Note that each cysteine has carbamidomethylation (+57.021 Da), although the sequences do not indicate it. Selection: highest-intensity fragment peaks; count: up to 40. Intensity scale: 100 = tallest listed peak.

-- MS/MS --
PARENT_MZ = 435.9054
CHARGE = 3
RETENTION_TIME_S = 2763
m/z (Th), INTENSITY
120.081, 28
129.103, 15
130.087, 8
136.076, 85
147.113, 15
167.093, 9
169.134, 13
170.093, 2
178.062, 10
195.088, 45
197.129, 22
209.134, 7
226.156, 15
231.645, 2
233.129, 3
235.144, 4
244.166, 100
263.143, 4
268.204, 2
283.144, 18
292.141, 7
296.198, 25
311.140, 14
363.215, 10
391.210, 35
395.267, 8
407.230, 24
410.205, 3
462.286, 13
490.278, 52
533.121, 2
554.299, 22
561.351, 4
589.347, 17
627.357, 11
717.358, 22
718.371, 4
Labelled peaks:
mz,ion
147.11,y1 +K
244.17,y2 +P
407.23,y3 +Y
554.30,y4 +F
717.36,y5 +Y
195.09,b2 +GH
292.14,b3 +P
391.21,b4 +V
490.28,b5 +V
589.35,b6 +V
129.10,y1-H2O
130.09,y1-NH3
226.16,y2-H2O
167.09,a2
363.22,a4
462.29,a5
561.35,a6
169.13,int PV-CO
197.13,int PV
283.14,int YF-CO
296.20,int PVV
311.14,int YF
395.27,int PVVV
410.21,int VYF
120.08,F immonium
136.08,Y immonium
Best match: GHPVVVYFYPK - near certain, 99%
PTMs: none
Elemental formula: C66H92N14O14
Theoretical neutral mass: 1304.6917 Da
Error: +2.0 ppm
Intensity explained: 92%
Bonds covered: 9 of 10
Protein: thioredoxin-dependent peroxiredoxin (bcp, Q57DI7)
Organism: Brucella abortus

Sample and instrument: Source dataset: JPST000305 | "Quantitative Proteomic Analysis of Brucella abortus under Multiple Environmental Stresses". Organism of origin: Brucella abortus. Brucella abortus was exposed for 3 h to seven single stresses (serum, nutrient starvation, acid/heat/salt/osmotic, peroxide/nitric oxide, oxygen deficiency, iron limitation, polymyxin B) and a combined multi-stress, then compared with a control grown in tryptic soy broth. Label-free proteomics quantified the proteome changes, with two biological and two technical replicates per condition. Cells were washed, sonicated in lysis buffer, then proteins were reduced, alkylated and trypsin-digested in solution. Nano-LC C18, 195 min gradient, Q Exactive HF, data-dependent top-15 HCD, label-free quantification with Proteome Discoverer/SEQUEST. Sample conditions: strain: 104-M; material: cells. Peptides were produced with trypsin as the protease.